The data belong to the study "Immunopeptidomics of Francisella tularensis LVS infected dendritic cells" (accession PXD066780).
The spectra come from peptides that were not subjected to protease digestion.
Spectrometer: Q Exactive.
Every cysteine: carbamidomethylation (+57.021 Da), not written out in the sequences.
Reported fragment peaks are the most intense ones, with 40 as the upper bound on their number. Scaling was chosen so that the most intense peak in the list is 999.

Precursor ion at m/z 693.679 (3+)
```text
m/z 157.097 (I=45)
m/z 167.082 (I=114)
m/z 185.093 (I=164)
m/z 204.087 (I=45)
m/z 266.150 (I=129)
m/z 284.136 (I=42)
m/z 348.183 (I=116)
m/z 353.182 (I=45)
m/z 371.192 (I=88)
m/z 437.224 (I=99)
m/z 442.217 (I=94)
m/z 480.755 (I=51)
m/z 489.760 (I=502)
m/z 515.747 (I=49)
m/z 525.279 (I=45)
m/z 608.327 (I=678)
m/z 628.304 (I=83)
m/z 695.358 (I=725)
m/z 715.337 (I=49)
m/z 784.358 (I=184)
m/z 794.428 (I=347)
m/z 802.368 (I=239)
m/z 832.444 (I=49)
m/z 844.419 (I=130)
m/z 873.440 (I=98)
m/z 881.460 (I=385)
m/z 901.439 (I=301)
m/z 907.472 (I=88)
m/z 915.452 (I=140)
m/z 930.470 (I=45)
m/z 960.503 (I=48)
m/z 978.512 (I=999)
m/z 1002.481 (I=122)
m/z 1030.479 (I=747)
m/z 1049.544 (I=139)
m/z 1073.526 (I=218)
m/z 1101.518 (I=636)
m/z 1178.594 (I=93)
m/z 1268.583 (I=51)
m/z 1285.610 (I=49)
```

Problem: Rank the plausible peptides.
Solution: ADGREVSSVEAPSVSPARHQ (firm)

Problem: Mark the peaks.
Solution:
- 157.097: int(PS-CO)
- 167.082: int(PS-H2O)
- 185.093: int(PS)
- 284.136: y2
- 348.183: y6²⁺
- 371.192: int(PSVS)
- 442.217: b9-H2O²⁺
- 480.755: y9-H2O²⁺
- 489.760: y9²⁺
- 515.747: b10²⁺
- 525.279: y10²⁺
- 608.327: y5
- 628.304: b6
- 695.358: y6
- 715.337: b7
- 784.358: b8-H2O
- 794.428: y7
- 802.368: b8
- 873.440: a9
- 881.460: y8
- 901.439: b9
- 960.503: y9-H2O
- 978.512: y9
- 1002.481: a10
- 1030.479: b10
- 1049.544: y10
- 1073.526: a11
- 1101.518: b11
- 1178.594: y11
- 1268.583: b13-NH3
- 1285.610: b13

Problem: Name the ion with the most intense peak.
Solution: Identity of m/z 978.512: y9 - the last 9 residues (PSVSPARHQ), charge 1+.

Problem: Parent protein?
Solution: Low-density lipoprotein receptor-related protein 12 (Lrp12, Q8BUJ9, Mus musculus), residues 705 to 724.

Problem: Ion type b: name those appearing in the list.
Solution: b6, b7, b8, b9, b10, b11 and b13.

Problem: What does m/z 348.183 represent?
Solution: Identity of m/z 348.183: y6²⁺ - the last 6 residues (SPARHQ), charge 2+.